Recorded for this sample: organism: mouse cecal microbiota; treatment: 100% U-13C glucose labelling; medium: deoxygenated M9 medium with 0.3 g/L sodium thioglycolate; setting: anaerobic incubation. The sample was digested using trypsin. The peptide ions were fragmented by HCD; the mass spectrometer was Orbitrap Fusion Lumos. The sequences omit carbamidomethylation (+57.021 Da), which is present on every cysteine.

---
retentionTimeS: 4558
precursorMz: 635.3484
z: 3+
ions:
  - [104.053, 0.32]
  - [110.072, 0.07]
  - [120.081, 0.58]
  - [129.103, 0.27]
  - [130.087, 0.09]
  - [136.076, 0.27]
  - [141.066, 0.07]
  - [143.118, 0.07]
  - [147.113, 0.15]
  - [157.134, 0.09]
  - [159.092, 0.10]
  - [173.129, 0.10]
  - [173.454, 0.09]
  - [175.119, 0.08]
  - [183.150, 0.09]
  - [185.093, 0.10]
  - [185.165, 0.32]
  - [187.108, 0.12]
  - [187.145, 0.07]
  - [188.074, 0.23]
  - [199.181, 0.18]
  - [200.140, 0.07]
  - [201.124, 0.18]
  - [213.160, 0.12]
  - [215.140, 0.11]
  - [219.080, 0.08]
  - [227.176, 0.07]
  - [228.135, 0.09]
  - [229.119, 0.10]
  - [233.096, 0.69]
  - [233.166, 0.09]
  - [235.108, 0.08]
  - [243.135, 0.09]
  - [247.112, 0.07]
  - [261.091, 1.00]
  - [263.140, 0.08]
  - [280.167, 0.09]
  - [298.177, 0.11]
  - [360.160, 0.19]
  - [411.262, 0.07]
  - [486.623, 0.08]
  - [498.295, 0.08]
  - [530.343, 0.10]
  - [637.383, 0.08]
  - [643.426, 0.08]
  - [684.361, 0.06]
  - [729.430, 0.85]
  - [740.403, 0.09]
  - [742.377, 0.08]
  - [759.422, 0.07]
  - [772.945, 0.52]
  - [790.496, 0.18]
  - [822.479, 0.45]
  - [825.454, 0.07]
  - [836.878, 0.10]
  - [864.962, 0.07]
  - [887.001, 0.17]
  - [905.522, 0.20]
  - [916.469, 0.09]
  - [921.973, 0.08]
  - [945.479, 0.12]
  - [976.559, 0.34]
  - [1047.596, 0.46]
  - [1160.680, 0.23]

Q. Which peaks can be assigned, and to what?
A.
* 261.091 = b2
* 729.430 = y13++
* 233.096 = a2
* 120.081 = imm(F)
* 772.945 = y14++
* 1047.596 = y9
* 822.479 = y15++
* 976.559 = y8
* 104.053 = imm(M)
* 129.103 = y1-H2O
* 1160.680 = y10
* 905.522 = y7
* 360.160 = b3
* 790.496 = y6
* 201.124 = SL internal
* 199.181 = LL-CO internal
* 887.001 = y16++
* 147.113 = y1
* 187.108 = VS internal
* 298.177 = PSL internal
* 530.343 = y4
* 229.119 = EV internal
* 173.129 = SL-CO internal
* 185.093 = SP internal
* 130.087 = y1-NH3
* 228.135 = LN internal
* 280.167 = PSL-H2O internal
* 637.383 = y11++
* 643.426 = y5
* 200.140 = y3-NH3++
* 411.262 = PSLL internal
* 227.176 = LL internal

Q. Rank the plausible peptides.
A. MEVSPSLLAADFLNLRK
Conf.: high

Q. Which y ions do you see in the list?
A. y1, y4, y5, y6, y7, y8, y9, y10, y11, y13, y14, y15 and y16.

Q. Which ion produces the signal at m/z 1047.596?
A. The signal at m/z 1047.596 is annotated y9: the last 9 residues (AADFLNLRK), charge 1+.

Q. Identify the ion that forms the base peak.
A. That's b2 at m/z 261.091, in other words the first 2 residues (ME), charge 1+.